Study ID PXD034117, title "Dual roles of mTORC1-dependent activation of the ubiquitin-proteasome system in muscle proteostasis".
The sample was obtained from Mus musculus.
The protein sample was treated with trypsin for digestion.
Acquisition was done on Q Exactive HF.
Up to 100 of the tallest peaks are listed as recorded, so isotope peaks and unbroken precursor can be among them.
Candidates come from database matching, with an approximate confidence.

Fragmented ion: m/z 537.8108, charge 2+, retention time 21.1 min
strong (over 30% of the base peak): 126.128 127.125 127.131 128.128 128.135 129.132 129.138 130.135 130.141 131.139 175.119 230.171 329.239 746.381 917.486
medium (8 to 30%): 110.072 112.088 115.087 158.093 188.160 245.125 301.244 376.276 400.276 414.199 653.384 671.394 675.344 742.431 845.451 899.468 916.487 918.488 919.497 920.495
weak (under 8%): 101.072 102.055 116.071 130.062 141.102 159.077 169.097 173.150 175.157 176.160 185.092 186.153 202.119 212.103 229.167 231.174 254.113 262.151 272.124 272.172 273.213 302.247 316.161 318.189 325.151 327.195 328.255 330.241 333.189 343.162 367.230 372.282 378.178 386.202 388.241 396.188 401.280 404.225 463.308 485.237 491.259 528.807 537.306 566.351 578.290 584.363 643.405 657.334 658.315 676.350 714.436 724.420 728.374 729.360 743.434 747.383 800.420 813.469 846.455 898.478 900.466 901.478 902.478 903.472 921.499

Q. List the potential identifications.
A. [TMT6plex]-VAPSSAASR
Reliability: 0.99
Lower-ranked matches: none

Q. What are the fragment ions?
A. immonium R-NH3 (112.088); reporter (126.128); reporter (127.125); reporter (127.131); reporter (128.128); reporter (128.135); reporter (129.132); reporter (129.138); reporter (130.135); reporter (130.141); reporter (131.139); internal-AP-CO (141.102); y1-NH3 (158.093); internal-SA (159.077); internal-AP (169.097); y1 (175.119); internal-PS (185.092); whole tag (230.171); whole tag isotope (231.174); y2-NH3 (245.125); internal-PSS-H2O (254.113); y2 (262.151); internal-PSS (272.124); a1 (301.244); a1 isotope (302.247); y3-NH3 (316.161); b1 (329.239); b1 isotope (330.241); y3 (333.189); internal-APSS (343.162); a2 (372.282); b2 (400.276); b2 isotope (401.280); y4 (404.225); internal-PSSAA (414.199); y5 (491.259); parent-H2O++ (528.807); b4-H2O (566.351); y6 (578.290); b4 (584.363); b5-H2O (653.384); y7-H2O (657.334); y7-NH3 (658.315); b5 (671.394); y7 (675.344); y7 isotope (676.350); a6 (714.436); b6-H2O (724.420); y8-H2O (728.374); y8-NH3 (729.360); b6 (742.431); b6 isotope (743.434); y8 (746.381); y8 isotope (747.383); b7 (813.469)

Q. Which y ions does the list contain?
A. y1, y2, y3, y4, y5, y6, y7 and y8.

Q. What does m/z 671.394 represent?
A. The identity of the m/z 671.394 peak is b5: the first 5 residues (VAPSS), charge 1+.